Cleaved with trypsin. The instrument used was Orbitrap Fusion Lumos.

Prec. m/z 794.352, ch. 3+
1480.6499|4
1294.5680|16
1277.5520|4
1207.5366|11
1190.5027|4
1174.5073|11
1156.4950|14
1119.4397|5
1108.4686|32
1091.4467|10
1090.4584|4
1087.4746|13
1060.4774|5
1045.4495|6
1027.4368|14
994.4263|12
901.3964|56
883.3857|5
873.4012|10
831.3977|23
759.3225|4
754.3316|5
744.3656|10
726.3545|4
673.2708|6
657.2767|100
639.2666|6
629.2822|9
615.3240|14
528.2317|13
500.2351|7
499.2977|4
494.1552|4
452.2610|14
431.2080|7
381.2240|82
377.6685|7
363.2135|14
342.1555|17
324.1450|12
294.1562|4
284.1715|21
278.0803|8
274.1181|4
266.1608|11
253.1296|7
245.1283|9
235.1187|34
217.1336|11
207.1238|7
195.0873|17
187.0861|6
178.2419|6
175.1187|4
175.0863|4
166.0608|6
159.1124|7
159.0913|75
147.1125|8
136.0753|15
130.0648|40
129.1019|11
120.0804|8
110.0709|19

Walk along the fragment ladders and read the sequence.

The precursor sits at m/z 794.352 with charge 3+, so the neutral mass is 2380.034 Da.

y ions, from the C-terminus, starting at water plus a proton (19.018):
y1 147.1125: +128.0947 = K
y2 284.1715: +137.0590 = H
y3 381.2240: +97.0525 = P
y4 452.2610: +71.0370 = A
y5 615.3240: +163.0630 = Y
y6 744.3656: +129.0416 = E
y7 831.3977: +87.0321 = S
y8 994.4263: +163.0286 = M(+31.99)
y9 1108.4686: +114.0423 = N
y10 1207.5366: +99.0680 = V
y11 1294.5680: +87.0314 = S
y12 1480.6499: +186.0819 = W
Mass difference, last y ion to MH+: 900.39 = unidentified residues

b series, N-terminal residue first, counted from a proton (1.007):
b2 195.0873: +194.0800 = maybe G + H; order not shown
b3 342.1555: +147.0682 = F
b4 528.2317: +186.0762 = W
b5 657.2767: +129.0450 = E
b6 754.3316: +97.0549 = P
b7 901.3964: +147.0648 = F
b8 1087.4746: +186.0782 = W
b9 1174.5073: +87.0327 = S

Sequence with mass gaps: {194.0800}FWEPFWSVNM[+31.9898]SEYAPHK.

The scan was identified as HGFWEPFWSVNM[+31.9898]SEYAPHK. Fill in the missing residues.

HG weighs 194.080, for the gap of 194.0800.
Whole peptide: calculated 2380.037 Da, measured 2380.034.

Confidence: fairly high, 90%
Peak labels: 147.1125 y1+ +K; 284.1715 y2+ +H; 381.2240 y3+ +P; 452.2610 y4+ +A; 615.3240 y5+ +Y; 744.3656 y6+ +E; 831.3977 y7+ +S; 994.4263 y8+ +M[+31.9898]; 1108.4686 y9+ +N; 1207.5366 y10+ +V; 1294.5680 y11+ +S; 1480.6499 y12+ +W; 195.0873 b2+ +HG; 342.1555 b3+ +F; 528.2317 b4+ +W; 657.2767 b5+ +E; 754.3316 b6+ +P; 377.6685 b6++; 901.3964 b7+ +F; 1087.4746 b8+ +W; 1174.5073 b9+ +S; 129.1019 y1-H2O+; 266.1608 y2-H2O+; 363.2135 y3-H2O+; 726.3545 y6-H2O+; 1090.4584 y9-H2O+; 1091.4467 y9-NH3+; 1190.5027 y10-NH3+; 1277.5520 y11-NH3+; 324.1450 b3-H2O+; 639.2666 b5-H2O+; 883.3857 b7-H2O+; 1156.4950 b9-H2O+; 629.2822 a5+; 873.4012 a7+; 207.1238 int(PH-CO); 217.1336 int(PF-CO); 235.1187 int(PH); 245.1283 int(PF); 274.1181 int(WS); 278.0803 int(NM[+31.9898]); 431.2080 int(PFW); 494.1552 int(NM[+31.9898]SE); 110.0709 immonium H; 120.0804 immonium F; 136.0753 immonium Y; 159.0913 immonium W